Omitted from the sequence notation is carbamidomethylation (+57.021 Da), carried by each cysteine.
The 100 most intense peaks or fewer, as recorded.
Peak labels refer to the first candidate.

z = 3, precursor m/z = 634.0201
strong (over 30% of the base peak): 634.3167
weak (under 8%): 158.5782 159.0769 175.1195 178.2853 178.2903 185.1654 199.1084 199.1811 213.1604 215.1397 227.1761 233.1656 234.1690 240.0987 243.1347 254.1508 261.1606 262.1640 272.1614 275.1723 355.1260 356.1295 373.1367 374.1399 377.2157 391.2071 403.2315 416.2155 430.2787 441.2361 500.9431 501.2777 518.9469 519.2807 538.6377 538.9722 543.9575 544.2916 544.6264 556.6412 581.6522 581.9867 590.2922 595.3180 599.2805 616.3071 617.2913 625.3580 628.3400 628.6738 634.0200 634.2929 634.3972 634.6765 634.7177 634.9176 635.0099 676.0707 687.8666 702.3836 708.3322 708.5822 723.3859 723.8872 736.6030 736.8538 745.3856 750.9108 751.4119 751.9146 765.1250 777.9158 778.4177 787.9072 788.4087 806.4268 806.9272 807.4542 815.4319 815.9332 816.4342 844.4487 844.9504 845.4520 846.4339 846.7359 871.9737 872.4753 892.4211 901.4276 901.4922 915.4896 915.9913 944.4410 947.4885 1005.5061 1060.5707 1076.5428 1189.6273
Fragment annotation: 175.1195: y1 +R; 430.2787: y4 +ALA; 745.3856: y7 +DAE; 846.4339: y8 +T; 947.4885: y9 +T; 1060.5707: y10 +L; 687.8666: y13^2 +ADK; 723.3859: y14^2 +A; 787.9072: y15^2 +E; 844.4487: y16^2 +L; 213.1604: b2 +VL; 185.1654: a2; 628.3400: precursor-17^3; 634.0200: precursor^3; 628.6738: precursor-17^3 13C; 723.8872: y14^2 13C; 788.4087: y15^2 13C; 844.9504: y16^2 13C; 845.4520: y16^2 13C2
Possible peptides: {"VLLEAADKLTTDAEALAR": "high"}
Monoisotopic mass: 1899.0313 Da
Error: +3.8 ppm
Explained intensity: 5%
Bonds covered: 10 of 17
From protein: HTH-type transcriptional regulator YhaJ (yhaJ, P67661)
Protein positions: 76-93
Taxon: Escherichia coli
Order not fixed by the main ion series: V1-L2, A6-K8, D12-E14, A15-A17

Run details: Origin (species): Escherichia coli. Recorded for this sample: fraction: peptide SEC fraction 9. Digestion protease: trypsin. Precursors were fragmented using HCD; instrument: Orbitrap Fusion Lumos.